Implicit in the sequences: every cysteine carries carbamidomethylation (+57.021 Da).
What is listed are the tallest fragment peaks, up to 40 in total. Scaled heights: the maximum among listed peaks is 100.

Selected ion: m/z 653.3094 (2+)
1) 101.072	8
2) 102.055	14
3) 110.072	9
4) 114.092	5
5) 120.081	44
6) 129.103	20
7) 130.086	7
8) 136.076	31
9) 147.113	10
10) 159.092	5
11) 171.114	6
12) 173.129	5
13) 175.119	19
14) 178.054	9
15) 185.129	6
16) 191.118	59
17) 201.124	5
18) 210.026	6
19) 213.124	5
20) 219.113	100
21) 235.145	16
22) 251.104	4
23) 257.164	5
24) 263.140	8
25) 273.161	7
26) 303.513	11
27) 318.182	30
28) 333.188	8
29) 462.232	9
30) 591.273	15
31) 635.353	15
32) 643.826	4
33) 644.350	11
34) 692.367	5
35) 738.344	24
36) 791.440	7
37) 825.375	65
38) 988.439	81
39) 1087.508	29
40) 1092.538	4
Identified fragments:
y1: 175.119
y3: 333.188
y4: 462.232
y5: 591.273
y6: 738.344
y7: 825.375
y8: 988.439
y9: 1087.508
b2: 219.113
b3: 318.182
a2: 191.118
int VY-CO: 235.145
int YS: 251.104
int VY: 263.140
imm(E): 102.055
imm(F): 120.081
imm(Y): 136.076
Top candidate: AFVYSFEESAR (99%)
Molecular formula: C60H84N14O19
Calculated mass: 1304.6037 Da
Error: +0.4 ppm
Cleavages seen: 8 of 10
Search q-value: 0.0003
Neutral mass: 1304.604 Da

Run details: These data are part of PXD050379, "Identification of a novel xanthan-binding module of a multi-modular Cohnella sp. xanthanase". Sample source (organism): Cohnella sp. Recorded for this sample: strain: 56 VKM B-36720; genome: JAZDQE000000000; material: culture supernatant (secretome); extract: in-gel tryptic digest. The proteins were cleaved with trypsin. Mass spectrometer: Q Exactive HF. Fragmentation method: HCD.